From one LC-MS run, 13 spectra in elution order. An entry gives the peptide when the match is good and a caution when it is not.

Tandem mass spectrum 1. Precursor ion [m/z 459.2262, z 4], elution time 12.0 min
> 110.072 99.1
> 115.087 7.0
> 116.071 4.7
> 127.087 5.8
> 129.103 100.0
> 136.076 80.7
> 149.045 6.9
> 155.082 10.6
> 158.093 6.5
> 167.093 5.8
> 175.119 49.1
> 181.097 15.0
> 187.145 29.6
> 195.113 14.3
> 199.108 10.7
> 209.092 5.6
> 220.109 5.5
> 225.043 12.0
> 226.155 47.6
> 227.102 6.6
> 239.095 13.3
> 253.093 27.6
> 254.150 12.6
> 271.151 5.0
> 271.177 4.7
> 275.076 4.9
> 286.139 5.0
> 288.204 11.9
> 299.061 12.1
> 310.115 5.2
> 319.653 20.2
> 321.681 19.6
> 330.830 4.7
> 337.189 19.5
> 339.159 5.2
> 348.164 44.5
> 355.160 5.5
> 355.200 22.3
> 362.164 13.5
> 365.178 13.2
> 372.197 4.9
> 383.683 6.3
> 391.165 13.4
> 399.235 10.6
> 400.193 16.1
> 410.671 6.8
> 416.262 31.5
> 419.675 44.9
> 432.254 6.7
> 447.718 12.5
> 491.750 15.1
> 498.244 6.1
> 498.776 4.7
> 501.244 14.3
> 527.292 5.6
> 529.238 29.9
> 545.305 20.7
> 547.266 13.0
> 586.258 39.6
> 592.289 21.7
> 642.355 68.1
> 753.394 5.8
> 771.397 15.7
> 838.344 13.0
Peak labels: 110.072 is imm. H, 158.093 is y1-NH3, 175.119 is y1, 199.108 is EP-CO internal, 209.092 is EP-H2O internal, 226.155 is PK internal, 227.102 is EP internal, 253.093 is HD internal, 271.151 is b2, 271.177 is y2-NH3, 288.204 is y2, 310.115 is GHD internal, 321.681 is y5^2+, 337.189 is PKE-H2O internal, 355.160 is PEQ internal, 355.200 is PKE internal, 362.164 is b6^2+, 372.197 is a3, 399.235 is y3-NH3, 400.193 is b3, 410.671 is b7-H2O^2+, 416.262 is y3, 419.675 is b7^2+, 498.776 is y8^2+, 501.244 is a4, 527.292 is y4-H2O, 529.238 is b4, 545.305 is y4, 586.258 is b5, 642.355 is y5, 753.394 is y6-H2O, 771.397 is y6, 838.344 is b7
Candidate: [+57.0215]-RGEEGHDPKEPEQLR - moderate

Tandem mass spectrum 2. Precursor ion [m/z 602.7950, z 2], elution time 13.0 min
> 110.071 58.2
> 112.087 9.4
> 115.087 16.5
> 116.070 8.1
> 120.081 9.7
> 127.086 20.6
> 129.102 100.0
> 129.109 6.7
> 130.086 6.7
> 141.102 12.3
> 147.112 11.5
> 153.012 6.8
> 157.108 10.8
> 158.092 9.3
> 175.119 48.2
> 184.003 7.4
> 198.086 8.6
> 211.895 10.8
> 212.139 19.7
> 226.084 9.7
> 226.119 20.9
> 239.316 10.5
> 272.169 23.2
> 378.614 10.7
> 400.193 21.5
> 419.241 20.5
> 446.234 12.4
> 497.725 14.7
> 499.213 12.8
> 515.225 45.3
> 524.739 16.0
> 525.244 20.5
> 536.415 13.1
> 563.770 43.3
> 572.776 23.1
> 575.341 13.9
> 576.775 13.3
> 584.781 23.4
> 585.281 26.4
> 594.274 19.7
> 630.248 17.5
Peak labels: 112.087 is imm. R-NH3, 120.081 is imm. F, 157.108 is y1-H2O, 158.092 is y1-NH3, 175.119 is y1, 272.169 is y2, 400.193 is b3, 419.241 is y3, 515.225 is b4, 575.341 is y4, 594.274 is parent-NH3^2+, 630.248 is b5
Candidate: [+57.0215]-RADDDRFPR - low / RAD[+57.0215]DDRFPR - very low
Positional isomers that this scan does not fully resolve.

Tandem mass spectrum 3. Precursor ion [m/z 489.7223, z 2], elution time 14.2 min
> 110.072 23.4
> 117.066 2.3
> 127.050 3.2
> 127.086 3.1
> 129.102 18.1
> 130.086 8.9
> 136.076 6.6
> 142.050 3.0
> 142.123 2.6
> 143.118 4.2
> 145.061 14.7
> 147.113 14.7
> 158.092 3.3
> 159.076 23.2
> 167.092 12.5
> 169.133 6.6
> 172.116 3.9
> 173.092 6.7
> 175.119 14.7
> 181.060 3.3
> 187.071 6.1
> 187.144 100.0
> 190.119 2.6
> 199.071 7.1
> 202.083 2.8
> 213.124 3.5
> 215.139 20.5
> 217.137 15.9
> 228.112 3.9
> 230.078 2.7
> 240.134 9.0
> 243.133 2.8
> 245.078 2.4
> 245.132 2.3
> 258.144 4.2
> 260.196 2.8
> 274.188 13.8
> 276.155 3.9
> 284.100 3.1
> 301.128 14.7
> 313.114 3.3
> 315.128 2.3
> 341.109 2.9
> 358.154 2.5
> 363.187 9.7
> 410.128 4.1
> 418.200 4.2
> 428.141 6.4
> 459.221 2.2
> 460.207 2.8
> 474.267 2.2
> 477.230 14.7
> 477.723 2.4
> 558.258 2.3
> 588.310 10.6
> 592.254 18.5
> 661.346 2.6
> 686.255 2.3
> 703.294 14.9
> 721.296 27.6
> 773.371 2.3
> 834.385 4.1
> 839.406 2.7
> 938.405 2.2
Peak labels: 117.066 is a1, 129.102 is y1-H2O, 130.086 is y1-NH3, 145.061 is b1, 147.113 is y1, 240.134 is b2-H2O, 258.144 is b2, 276.155 is y2, 363.187 is y3, 459.221 is y4-H2O, 460.207 is y4-NH3, 477.230 is y4, 592.254 is y5, 686.255 is b6-NH3, 703.294 is b6, 721.296 is y6, 834.385 is y7
Candidate: [+43.0058]-TLEDNSEK - high
Mods: carbamylation on the N-terminus | Theoretical neutral mass: 977.4302 Da | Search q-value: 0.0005 | Species: Homo sapiens

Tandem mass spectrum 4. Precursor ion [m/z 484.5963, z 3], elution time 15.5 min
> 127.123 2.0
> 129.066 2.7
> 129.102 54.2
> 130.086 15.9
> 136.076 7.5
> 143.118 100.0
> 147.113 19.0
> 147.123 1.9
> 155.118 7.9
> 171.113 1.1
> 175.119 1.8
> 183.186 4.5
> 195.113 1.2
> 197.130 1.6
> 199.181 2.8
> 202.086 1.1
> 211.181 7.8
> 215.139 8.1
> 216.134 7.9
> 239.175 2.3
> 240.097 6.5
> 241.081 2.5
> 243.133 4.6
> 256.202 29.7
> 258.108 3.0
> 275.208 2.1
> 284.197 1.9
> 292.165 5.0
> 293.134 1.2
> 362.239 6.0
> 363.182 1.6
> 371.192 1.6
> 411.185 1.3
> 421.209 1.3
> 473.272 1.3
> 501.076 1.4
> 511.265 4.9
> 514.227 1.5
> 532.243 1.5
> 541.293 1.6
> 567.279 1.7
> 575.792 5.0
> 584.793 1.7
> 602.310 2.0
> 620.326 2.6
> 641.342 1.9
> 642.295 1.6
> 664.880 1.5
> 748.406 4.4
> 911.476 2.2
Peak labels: 129.102 is y1-H2O, 130.086 is y1-NH3, 136.076 is imm. Y, 143.118 is a1, 147.113 is y1, 171.113 is b1, 215.139 is LE-CO internal, 216.134 is SK internal, 240.097 is EQ-H2O internal, 243.133 is LE internal, 256.202 is a2, 258.108 is EQ internal, 275.208 is y2, 284.197 is b2, 292.165 is YK internal, 362.239 is y3, 371.192 is LEQ internal, 421.209 is YKE internal, 473.272 is y4-H2O, 511.265 is y8-H2O^2+, 541.293 is b4, 575.792 is y9-H2O^2+, 584.793 is y9^2+, 602.310 is y5-H2O, 620.326 is y5, 641.342 is y10^2+, 748.406 is y6, 911.476 is y7
Candidate: [+57.0215]-LLEQYKEESKK - high
Mods: carbamidomethylation on the N-terminus | Theoretical neutral mass: 1450.7668 Da | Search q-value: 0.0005 | Species: Homo sapiens

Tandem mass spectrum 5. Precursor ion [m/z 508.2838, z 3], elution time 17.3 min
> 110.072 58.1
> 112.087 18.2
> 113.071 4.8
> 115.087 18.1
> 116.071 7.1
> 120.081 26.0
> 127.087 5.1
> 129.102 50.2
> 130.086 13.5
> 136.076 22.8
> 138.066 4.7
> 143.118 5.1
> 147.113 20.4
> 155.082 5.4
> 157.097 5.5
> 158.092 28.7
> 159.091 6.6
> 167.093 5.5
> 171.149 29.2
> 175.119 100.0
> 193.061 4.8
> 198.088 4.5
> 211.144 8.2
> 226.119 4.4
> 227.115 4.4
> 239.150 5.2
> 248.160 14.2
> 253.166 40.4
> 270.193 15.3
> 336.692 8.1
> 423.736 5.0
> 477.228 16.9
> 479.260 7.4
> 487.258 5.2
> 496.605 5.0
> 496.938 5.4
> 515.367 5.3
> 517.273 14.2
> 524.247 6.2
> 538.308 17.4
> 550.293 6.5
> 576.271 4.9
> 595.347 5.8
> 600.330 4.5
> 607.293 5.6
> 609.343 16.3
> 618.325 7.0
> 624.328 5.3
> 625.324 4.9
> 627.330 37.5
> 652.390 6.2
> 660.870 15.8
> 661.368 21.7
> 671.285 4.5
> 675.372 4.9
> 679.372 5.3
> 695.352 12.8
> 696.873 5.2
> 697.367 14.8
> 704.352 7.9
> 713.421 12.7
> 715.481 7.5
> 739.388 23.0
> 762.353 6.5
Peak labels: 112.087 is imm. R-NH3, 127.087 is b2-NH3^2+, 158.092 is y1-NH3, 175.119 is y1, 253.166 is b2-NH3, 270.193 is b2, 477.228 is y5, 538.308 is b6, 550.293 is y12^2+, 609.343 is b14^2+, 627.330 is y14^2+, 696.873 is y15-NH3^2+, 704.352 is y8
Candidate: LRGPGGPR[+28.0313]GGLGGGMR - low

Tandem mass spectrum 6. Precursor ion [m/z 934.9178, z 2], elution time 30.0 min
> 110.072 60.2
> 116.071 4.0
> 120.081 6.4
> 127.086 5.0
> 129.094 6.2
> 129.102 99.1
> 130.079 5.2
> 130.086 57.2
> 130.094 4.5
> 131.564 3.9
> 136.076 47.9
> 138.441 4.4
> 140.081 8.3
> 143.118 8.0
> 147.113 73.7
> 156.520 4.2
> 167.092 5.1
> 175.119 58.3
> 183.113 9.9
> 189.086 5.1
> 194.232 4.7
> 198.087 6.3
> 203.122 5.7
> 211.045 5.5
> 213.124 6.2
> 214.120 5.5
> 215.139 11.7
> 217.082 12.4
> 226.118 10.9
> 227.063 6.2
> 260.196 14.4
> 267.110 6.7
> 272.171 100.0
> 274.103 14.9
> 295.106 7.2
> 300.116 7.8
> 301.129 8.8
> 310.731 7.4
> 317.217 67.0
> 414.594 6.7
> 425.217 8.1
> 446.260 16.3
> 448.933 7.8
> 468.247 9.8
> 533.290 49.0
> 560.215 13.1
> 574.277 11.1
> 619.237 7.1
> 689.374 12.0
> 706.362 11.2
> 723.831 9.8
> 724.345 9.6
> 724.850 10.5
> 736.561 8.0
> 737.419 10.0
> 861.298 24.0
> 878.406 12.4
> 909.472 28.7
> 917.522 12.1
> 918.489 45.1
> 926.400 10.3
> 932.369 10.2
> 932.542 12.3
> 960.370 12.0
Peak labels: 110.072 is imm. H, 129.102 is y1-H2O, 130.086 is y1-NH3, 136.076 is imm. Y, 147.113 is y1, 189.086 is SE-CO internal, 217.082 is SE internal, 260.196 is y2, 267.110 is HE internal, 274.103 is SEG internal, 301.129 is YH internal, 317.217 is y3, 446.260 is y4, 533.290 is y5, 560.215 is b5, 619.237 is b11^2+, 689.374 is y7, 861.298 is b7, 909.472 is y9, 926.400 is parent-NH3^2+, 932.369 is a8, 960.370 is b8
Candidate: DGSYHED[+57.0215]VGYGVSEGLK - very low / DGSYHE[+57.0215]DVGYGVSEGLK - very low / [+57.0215]-DGSYHEDVGYGVSEGLK - very low / DGSYH[+57.0215]EDVGYGVSEGLK - very low
Positional isomers that this scan does not fully resolve.

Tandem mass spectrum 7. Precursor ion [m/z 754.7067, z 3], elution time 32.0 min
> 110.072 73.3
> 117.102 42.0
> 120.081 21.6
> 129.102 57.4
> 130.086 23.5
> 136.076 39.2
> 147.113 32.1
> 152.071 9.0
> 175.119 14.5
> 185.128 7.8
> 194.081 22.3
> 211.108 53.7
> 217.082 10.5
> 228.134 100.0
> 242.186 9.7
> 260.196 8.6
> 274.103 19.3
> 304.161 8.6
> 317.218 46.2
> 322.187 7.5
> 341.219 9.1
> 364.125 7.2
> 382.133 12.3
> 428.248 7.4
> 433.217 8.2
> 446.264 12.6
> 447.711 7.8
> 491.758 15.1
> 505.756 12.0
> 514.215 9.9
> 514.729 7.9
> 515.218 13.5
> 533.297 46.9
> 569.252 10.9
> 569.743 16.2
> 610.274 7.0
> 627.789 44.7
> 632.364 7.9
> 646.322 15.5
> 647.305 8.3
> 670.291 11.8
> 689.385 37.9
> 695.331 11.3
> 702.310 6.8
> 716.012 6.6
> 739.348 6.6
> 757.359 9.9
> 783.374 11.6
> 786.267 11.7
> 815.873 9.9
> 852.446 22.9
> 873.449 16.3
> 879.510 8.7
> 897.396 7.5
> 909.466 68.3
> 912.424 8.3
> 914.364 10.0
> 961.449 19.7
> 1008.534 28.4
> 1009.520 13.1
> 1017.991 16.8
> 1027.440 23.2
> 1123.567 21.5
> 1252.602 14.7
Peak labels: 110.072 is imm. H, 129.102 is y1-H2O, 130.086 is y1-NH3, 136.076 is imm. Y, 147.113 is y1, 211.108 is b2-NH3, 217.082 is SE internal, 228.134 is b2, 242.186 is y2-H2O, 260.196 is y2, 274.103 is SEG internal, 317.218 is y3, 341.219 is b3, 364.125 is HED-H2O internal, 382.133 is HED internal, 428.248 is y4-H2O, 446.264 is y4, 505.756 is b9^2+, 533.297 is y5, 627.789 is b11^2+, 632.364 is y6, 689.385 is y7, 695.331 is y13^2+, 815.873 is b15^2+, 852.446 is y8, 873.449 is b8, 897.396 is y17^2+, 909.466 is y9, 961.449 is y18^2+, 1008.534 is y10, 1017.991 is y19^2+, 1123.567 is y11, 1252.602 is y12
Candidate: VQLKD[-18.0106]GSYHEDVGYGVSEGLK - low / VQLKDGS[-18.0106]YHEDVGYGVSEGLK - very low
Positional isomers that this scan does not fully resolve.
Species: Homo sapiens

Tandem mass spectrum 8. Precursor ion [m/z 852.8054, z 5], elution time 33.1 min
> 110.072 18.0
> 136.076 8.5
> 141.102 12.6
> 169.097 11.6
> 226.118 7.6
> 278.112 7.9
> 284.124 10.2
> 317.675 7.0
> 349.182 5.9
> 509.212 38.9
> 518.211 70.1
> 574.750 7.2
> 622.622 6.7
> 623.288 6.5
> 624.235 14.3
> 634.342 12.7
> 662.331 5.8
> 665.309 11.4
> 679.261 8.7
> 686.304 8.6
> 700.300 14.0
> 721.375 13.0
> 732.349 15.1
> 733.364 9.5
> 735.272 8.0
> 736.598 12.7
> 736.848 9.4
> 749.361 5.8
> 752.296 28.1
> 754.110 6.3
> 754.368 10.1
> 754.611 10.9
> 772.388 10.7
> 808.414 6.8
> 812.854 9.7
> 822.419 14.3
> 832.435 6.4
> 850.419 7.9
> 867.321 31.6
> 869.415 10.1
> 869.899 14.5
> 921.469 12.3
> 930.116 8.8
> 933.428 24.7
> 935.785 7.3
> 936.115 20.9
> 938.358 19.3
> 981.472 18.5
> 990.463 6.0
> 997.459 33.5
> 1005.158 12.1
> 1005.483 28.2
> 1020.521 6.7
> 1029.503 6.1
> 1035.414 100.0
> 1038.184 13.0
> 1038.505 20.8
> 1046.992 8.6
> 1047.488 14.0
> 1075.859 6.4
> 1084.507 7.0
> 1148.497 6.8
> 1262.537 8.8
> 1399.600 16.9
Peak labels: 110.072 is imm. H, 136.076 is imm. Y, 141.102 is PA-CO internal, 169.097 is PA internal, 226.118 is PQ internal, 278.112 is b2, 284.124 is PAD internal, 349.182 is y3, 509.212 is y4, 518.211 is y9^2+, 574.750 is y10^2+, 622.622 is b16^3+, 624.235 is y5, 662.331 is PSRPSH internal, 665.309 is b17^3+, 700.300 is b12^2+, 735.272 is y6-NH3, 752.296 is y6, 812.854 is b14^2+, 867.321 is y7, 869.415 is b15^2+, 933.428 is b16^2+, 935.785 is b25^3+, 936.115 is b25^3+ isotope, 938.358 is y8, 981.472 is b26^3+, 990.463 is y18^2+, 997.459 is b17^2+, 1005.158 is b27^3+, 1035.414 is y9, 1038.184 is b28^3+, 1046.992 is b18^2+, 1047.488 is b18^2+ isotope, 1075.859 is b29^3+, 1084.507 is y20^2+, 1148.497 is y10, 1262.537 is b11, 1399.600 is b12
Candidate: YNS[-18.0106]C[+57.0215]RPNM[+15.9949]ALGHPQLQQVTSPSRPSHAVIPADQDC[+57.0215]SSR - moderate

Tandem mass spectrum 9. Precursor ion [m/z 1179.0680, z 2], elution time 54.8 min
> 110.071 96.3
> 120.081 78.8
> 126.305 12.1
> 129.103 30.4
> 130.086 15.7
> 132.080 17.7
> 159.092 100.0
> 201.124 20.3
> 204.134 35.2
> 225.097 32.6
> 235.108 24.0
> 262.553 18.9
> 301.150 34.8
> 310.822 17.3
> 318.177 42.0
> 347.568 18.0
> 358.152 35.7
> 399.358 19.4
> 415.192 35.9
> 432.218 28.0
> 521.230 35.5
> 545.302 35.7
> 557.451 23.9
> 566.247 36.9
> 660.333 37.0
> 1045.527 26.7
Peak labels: 110.071 is imm. H, 120.081 is imm. F, 129.103 is y1-H2O, 130.086 is y1-NH3, 159.092 is imm. W, 201.124 is SI internal, 204.134 is y2, 225.097 is HS internal, 301.150 is y3-NH3, 318.177 is y3, 358.152 is b3, 415.192 is y4-NH3, 432.218 is y4, 545.302 is y5, 566.247 is b5, 660.333 is y6
Candidate: NGWAHSITQQNVDFVDLNNGK - high
Mods: none | Theoretical neutral mass: 2356.1196 Da | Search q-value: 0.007 | Species: Homo sapiens | Peptide ends: one end was not made by the enzyme

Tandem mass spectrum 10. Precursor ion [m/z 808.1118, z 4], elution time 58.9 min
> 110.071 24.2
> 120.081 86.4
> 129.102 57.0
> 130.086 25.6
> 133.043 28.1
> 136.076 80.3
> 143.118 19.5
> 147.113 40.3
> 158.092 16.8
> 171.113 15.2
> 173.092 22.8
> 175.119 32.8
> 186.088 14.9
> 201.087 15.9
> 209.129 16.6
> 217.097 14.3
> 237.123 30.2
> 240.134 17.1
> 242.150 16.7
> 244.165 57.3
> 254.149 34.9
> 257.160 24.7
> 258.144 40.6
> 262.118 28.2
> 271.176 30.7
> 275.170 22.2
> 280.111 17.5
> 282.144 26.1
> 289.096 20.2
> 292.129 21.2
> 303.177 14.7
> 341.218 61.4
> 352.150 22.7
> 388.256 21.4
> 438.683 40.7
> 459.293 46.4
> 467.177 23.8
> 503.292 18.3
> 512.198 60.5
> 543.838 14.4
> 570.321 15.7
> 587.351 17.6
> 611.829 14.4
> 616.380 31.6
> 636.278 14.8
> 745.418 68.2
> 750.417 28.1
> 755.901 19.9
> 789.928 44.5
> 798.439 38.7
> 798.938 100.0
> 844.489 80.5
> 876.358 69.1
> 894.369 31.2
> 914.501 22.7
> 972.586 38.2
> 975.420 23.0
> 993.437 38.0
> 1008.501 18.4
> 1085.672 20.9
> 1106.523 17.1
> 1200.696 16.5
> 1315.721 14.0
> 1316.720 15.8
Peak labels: 110.071 is imm. H, 120.081 is imm. F, 129.102 is y1-H2O, 130.086 is y1-NH3, 133.043 is imm. C(cam), 136.076 is imm. Y, 147.113 is y1, 186.088 is AGG internal, 240.134 is PAA internal, 257.160 is y2-H2O, 258.144 is y2-NH3, 275.170 is y2, 388.256 is y3, 438.683 is b10-H2O^2+, 459.293 is y4, 570.321 is y5-NH3, 587.351 is y5, 636.278 is b6, 750.417 is y6, 876.358 is b10-H2O, 894.369 is b10, 975.420 is b11-H2O, 993.437 is b11, 1008.501 is y8, 1106.523 is b12
Candidate: [+57.0215]-DSHPAAGGGSVLC[+57.0215]FGQC[+57.0215]QYTAEEYQAIQK - very low / DSH[+57.0215]PAAGGGSVLC[+57.0215]FGQC[+57.0215]QYTAEEYQAIQK - very low
Positional isomers that this scan does not fully resolve.

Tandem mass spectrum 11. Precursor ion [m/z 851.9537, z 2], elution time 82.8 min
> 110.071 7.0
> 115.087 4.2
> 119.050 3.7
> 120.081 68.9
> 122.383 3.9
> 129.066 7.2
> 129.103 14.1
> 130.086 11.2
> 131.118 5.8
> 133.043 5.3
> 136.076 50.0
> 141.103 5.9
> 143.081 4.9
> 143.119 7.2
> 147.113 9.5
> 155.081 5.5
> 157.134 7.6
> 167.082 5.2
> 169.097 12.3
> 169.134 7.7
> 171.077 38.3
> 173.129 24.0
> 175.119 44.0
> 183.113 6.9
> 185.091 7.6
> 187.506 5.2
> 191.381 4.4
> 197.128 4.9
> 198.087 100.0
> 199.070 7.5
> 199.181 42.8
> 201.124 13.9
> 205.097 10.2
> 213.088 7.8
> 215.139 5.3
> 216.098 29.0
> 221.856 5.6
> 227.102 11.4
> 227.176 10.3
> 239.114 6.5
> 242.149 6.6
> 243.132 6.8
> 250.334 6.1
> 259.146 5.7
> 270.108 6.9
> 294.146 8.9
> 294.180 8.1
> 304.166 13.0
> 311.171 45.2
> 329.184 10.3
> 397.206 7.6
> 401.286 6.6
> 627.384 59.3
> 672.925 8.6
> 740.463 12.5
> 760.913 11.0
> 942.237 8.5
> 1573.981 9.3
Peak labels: 129.066 is b1, 136.076 is imm. Y, 173.129 is SL-CO internal, 175.119 is y1, 183.113 is SL-H2O internal, 198.087 is b2-H2O, 199.181 is LL-CO internal, 201.124 is SL internal, 216.098 is b2, 227.102 is PE internal, 227.176 is LL internal, 242.149 is QL internal, 311.171 is b3-H2O, 329.184 is b3, 401.286 is y3, 627.384 is y5, 740.463 is y6
Candidate: [+57.0215]-ASLLDDYQLPEILR - high
Mods: carbamidomethylation on the N-terminus | Theoretical neutral mass: 1701.8938 Da | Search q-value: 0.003 | Species: Homo sapiens

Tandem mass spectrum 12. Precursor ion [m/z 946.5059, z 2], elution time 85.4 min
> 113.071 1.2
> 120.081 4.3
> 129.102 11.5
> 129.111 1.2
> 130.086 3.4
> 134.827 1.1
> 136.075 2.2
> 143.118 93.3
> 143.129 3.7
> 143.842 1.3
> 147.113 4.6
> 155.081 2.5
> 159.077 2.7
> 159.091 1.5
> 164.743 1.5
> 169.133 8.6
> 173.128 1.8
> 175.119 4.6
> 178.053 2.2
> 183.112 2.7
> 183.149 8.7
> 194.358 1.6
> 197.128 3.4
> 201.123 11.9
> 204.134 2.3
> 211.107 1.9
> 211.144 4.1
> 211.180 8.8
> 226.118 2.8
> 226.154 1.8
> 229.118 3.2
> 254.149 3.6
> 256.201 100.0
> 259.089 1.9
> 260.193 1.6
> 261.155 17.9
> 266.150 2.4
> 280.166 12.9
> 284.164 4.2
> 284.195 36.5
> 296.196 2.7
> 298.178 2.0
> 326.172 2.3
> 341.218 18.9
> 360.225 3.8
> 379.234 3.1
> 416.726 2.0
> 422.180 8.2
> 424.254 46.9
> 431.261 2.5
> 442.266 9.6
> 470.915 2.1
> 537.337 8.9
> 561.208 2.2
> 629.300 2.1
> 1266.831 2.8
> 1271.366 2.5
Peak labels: 129.102 is y1-H2O, 130.086 is y1-NH3, 136.075 is imm. Y, 143.118 is a1, 147.113 is y1, 159.077 is GT internal, 204.134 is y2, 256.201 is a2, 261.155 is y3, 284.195 is b2, 341.218 is b3, 360.225 is y4, 424.254 is b4-H2O, 431.261 is y5, 442.266 is b4, 537.337 is b5-H2O
Candidate: [+57.0215]-LLGTIYTAAEEIEAVGGK - low

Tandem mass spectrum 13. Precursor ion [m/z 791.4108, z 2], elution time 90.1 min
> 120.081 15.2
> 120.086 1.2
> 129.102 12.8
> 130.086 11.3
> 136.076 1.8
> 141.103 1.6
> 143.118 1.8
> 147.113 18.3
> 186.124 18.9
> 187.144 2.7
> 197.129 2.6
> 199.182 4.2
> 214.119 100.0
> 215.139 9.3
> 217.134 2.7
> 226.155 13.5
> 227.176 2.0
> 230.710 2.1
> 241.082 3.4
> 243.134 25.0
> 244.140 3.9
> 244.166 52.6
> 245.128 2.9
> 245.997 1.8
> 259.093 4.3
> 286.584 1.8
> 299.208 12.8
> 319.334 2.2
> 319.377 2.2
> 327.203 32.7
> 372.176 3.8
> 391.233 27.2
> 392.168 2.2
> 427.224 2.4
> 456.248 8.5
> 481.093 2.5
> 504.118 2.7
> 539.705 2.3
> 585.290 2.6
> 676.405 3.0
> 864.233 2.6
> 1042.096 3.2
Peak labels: 120.081 is imm. F, 129.102 is y1-H2O, 130.086 is y1-NH3, 147.113 is y1, 186.124 is a2, 187.144 is TL-CO internal, 197.129 is TL-H2O internal, 199.182 is LL-CO internal, 214.119 is b2, 215.139 is TL internal, 217.134 is FP-CO internal, 226.155 is y2-H2O, 227.176 is LL internal, 241.082 is EE-H2O internal, 243.134 is LE internal, 244.166 is y2, 245.128 is FP internal, 259.093 is EE internal, 299.208 is a3, 327.203 is b3, 372.176 is LEE internal, 391.233 is y3, 456.248 is b4, 585.290 is b5, 676.405 is y6
Candidate: [+43.0058]-GLLEESSFATLFPK - high
Mods: carbamylation on the N-terminus | Theoretical neutral mass: 1580.8086 Da | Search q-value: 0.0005 | Species: Homo sapiens

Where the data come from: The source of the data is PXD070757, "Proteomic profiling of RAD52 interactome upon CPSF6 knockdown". Species of origin: Homo sapiens. The study maps proteins that co-purify with FLAG-tagged RAD52 in HEK293T cells and asks how the interactome changes when CPSF6 is depleted by shRNA. RAD52-FLAG pulldowns from CPSF6-knockdown and control-shRNA cells are compared, with an empty-vector FLAG pulldown as background control. Conditions of this sample: strain: HEK293T; material: cells; treatment: RAD52-FLAG bait; extract: anti-FLAG immunoprecipitation. The enzyme used for digestion was trypsin. Instrument used: Q Exactive. Fragmentation used: HCD.